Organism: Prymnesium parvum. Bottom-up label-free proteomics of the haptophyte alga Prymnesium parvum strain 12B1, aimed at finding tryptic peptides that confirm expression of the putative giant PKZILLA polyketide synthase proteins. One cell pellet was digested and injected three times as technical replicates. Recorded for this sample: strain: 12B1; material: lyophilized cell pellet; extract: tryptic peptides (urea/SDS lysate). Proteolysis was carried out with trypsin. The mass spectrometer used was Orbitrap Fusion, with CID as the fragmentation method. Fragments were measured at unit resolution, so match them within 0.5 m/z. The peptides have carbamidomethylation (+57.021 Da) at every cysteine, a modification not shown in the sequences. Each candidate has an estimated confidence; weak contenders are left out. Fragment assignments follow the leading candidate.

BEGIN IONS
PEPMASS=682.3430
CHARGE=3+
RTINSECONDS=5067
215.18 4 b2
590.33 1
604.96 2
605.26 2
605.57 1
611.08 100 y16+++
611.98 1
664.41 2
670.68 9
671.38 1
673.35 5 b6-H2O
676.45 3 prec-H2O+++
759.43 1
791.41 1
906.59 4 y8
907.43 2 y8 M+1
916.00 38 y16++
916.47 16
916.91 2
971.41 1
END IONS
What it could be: {"LTPSEYVHVLDSNSNITR": "90%"}
Modified residues: none
Mass error: -7.5 ppm
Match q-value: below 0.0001
Protein match: Major vault protein (AB1Y20_012266, A0AB34IRM6)
Residues: 31-48
Organism: Prymnesium parvum